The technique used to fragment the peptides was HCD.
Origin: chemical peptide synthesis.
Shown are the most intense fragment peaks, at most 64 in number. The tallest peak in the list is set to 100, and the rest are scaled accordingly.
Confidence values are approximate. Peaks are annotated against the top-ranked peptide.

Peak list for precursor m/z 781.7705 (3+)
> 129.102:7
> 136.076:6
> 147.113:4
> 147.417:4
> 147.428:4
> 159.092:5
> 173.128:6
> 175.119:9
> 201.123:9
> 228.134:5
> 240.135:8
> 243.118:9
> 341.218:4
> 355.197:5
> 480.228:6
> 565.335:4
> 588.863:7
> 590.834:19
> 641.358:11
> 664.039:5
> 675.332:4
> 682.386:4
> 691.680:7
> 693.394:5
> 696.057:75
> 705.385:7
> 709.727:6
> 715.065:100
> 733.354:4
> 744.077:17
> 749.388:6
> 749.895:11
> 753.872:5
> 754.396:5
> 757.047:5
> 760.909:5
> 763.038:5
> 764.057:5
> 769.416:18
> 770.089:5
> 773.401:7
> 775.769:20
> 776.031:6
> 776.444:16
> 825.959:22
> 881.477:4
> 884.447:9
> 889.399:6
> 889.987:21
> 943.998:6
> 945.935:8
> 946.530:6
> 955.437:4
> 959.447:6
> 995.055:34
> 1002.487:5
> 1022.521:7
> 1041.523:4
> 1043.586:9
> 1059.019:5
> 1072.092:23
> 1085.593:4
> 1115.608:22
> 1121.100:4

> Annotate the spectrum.
  175.12 y1 +R
  590.83 y9(2+)
  641.36 y10(2+) +T
  705.39 y11(2+) +Q
  769.42 y12(2+) +Q
  825.96 y13(2+) +L
  889.99 y14(2+) +Q
  946.53 y15(2+) +L
  995.06 y16(2+) +P
  1043.59 y17(2+) +P
  696.06 y17(3+)
  1072.09 y18(2+) +G
  715.07 y18(3+)
  1115.61 y19(2+) +S
  744.08 y19(3+)
  201.12 b2 +LS
  355.20 b4 +GP
  565.34 b6 +PL
  693.39 b7 +Q
  760.91 y12-NH3(2+)
  881.48 y14-NH3(2+)
  240.14 b3-H2O
  173.13 a2
  775.77 precursor-H2O(3+)
  159.09 imm. W

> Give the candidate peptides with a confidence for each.
LSGPPLQLQQTPPLQLRWDR - almost certain